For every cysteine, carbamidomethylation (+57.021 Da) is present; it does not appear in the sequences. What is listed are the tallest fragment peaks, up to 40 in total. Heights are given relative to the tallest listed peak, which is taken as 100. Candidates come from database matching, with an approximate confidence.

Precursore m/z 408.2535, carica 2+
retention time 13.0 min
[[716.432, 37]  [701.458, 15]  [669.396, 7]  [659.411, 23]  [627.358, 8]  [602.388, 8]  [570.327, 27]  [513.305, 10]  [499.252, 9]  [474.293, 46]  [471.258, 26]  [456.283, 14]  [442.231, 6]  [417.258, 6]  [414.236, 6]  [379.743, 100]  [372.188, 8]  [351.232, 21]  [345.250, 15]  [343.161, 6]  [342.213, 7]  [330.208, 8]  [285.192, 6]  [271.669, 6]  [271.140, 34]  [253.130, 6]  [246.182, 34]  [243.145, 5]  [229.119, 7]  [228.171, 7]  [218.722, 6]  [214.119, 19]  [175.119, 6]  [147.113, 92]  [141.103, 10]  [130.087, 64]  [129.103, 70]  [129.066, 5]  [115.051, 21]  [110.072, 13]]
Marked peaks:
- 147.113: y1 +K
- 246.182: y2 +V
- 345.250: y3 +V
- 701.458: y6 +KEV
- 351.232: y6^2+
- 243.145: b2 +NK
- 372.188: b3 +E
- 471.258: b4 +V
- 570.327: b5 +V
- 669.396: b6 +V
- 129.103: y1-H2O
- 130.087: y1-NH3
- 228.171: y2-H2O
- 456.283: internal KEVV
Rank 1: NKEVVVK
Estimated confidence: almost certain
Monoisotopic mass: 814.4913 Da | Precursor mass error: +1.5 ppm | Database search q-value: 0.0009 | Source protein: PAS domain-containing serine/threonine-protein kinase (PASK, Q96RG2) | Organism: Homo sapiens | Observed mass: 814.492 Da

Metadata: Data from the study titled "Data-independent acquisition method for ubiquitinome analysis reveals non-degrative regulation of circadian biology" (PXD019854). The origin of the sample is Homo sapiens. The peptides result from digestion with trypsin. For these measurements the instrument was Q Exactive and fragmentation was done by HCD.